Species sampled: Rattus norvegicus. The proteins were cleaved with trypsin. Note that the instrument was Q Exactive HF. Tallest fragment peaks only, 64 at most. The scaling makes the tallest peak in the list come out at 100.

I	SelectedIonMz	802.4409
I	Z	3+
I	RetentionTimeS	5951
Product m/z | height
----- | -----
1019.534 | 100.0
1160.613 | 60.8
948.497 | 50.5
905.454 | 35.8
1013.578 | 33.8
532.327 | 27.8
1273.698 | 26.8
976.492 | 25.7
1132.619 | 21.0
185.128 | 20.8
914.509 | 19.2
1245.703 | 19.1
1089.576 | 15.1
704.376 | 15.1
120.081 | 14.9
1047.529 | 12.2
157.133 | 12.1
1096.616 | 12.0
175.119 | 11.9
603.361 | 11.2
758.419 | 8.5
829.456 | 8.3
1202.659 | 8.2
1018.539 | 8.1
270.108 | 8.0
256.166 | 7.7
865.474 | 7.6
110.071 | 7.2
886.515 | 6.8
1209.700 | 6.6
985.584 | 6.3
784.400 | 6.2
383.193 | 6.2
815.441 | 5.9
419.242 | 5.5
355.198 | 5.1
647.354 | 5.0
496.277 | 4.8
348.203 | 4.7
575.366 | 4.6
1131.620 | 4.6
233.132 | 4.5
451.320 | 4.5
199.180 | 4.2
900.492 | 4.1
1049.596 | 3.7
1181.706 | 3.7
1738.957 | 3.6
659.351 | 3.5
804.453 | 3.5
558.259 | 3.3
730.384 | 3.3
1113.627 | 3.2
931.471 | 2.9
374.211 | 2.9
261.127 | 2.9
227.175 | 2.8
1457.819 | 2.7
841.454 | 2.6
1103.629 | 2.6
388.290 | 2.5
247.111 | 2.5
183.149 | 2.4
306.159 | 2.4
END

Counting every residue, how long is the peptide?
Length: 22 residues.

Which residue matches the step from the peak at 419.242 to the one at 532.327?
Difference 113.085, in line with leucine or isoleucine (L/I) (residue mass 113.084).

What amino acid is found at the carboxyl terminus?
Residue: arginine (R).

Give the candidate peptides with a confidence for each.
  LAAPIHPDVVM(ox)LIAFPGDILMR (confidence 99%)

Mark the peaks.
175.119: y1, 306.159: y2, 419.242: y3, 532.327: y4, 647.354: y5, 704.376: y6, 948.497: y8, 1019.534: y9, 1132.619: y10, 1245.703: y11, 185.128: b2, 256.166: b3, 603.361: b6, 815.441: b8, 914.509: b9, 1013.578: b10, 1160.613: b11, 1273.698: b12, 1457.819: b14, 784.400: y7-NH3, 931.471: y8-NH3, 1738.957: y16-CH4SO, 1018.539: y18-NH3^2, 1096.616: b11-CH4SO, 1209.700: b12-CH4SO, 157.133: a2, 575.366: a6, 886.515: a9, 985.584: a10, 199.180: LI-CO internal, 227.175: LI internal, 233.132: M(ox)L-CO internal, 247.111: VM(ox) internal, 261.127: M(ox)L internal, 270.108: PGD internal, 348.203: PIH internal, 374.211: M(ox)LI internal, 383.193: PGDI internal, 496.277: PGDIL internal, 558.259: PDVVM(ox) internal, 659.351: PIHPDV internal, 110.071: imm H, 120.081: imm F

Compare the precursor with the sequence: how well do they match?
Against the calculated m/z of 802.4410, the error is -0.1 ppm.

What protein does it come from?
Excitatory amino acid transporter 2 (Slc1a2, P31596), residues 66 to 87; it is shared, with other genes numbering 4.